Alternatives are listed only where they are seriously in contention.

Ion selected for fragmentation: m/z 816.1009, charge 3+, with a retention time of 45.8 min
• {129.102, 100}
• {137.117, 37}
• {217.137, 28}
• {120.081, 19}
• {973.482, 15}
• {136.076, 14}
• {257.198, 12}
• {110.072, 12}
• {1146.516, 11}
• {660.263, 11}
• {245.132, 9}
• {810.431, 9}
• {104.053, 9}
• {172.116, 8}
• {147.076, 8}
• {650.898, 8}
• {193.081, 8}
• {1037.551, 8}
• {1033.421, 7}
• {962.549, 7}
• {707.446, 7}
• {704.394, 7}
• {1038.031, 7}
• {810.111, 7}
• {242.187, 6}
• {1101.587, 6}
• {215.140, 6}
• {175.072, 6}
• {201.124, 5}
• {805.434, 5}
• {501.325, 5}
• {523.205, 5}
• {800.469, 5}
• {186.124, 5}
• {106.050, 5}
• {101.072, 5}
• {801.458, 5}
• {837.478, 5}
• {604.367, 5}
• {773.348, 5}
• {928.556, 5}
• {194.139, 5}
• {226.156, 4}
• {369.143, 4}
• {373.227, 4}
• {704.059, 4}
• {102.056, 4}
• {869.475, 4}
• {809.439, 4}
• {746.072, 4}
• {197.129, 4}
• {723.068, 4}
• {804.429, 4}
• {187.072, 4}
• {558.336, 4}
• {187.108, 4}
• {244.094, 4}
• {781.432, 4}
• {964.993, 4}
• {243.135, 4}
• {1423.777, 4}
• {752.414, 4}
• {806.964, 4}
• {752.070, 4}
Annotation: y1 (106.050), y2 (193.081), y6 (523.205), y7 (660.263), y8 (773.348), y10 (1033.421), y11 (1146.516), y18^2 (973.482), y19^2 (1037.551), y20^2 (1101.587), b2 (245.132), b3 (373.227), b4 (501.325), b9^2 (558.336), b11^2 (650.898), b12^2 (707.446), b14^2 (837.478), b16^2 (962.549), y2-H2O (175.072), y18-NH3^2 (964.993), a2 (217.137), precursor-H2O^3 (810.111), precursor-NH3^3 (810.431), int. GK (186.124), int. GE (187.072), int. EL-CO (215.140), int. KP (226.156), int. LK (242.187), int. EL (243.135), int. GEG (244.094), int. KK (257.198), imm E (102.056), imm M (104.053), imm H (110.072), imm F (120.081)
Top hit: MLKKPKFELGKLMELHGEGSSS
Conf.: secure, 99%
Elemental formula: C108H180N28O32S2
Precursor mass error: +2.0 ppm
Share of listed intensity explained: 50%
Bond coverage: 11 of 21
Protein: Small ribosomal subunit protein eS1 (RPS3A, P61247)
Location: 217-238
Species: Homo sapiens
Precursor neutral mass: 2445.281 Da

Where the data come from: This one is from Homo sapiens. Tandem mass spectra were obtained by HCD.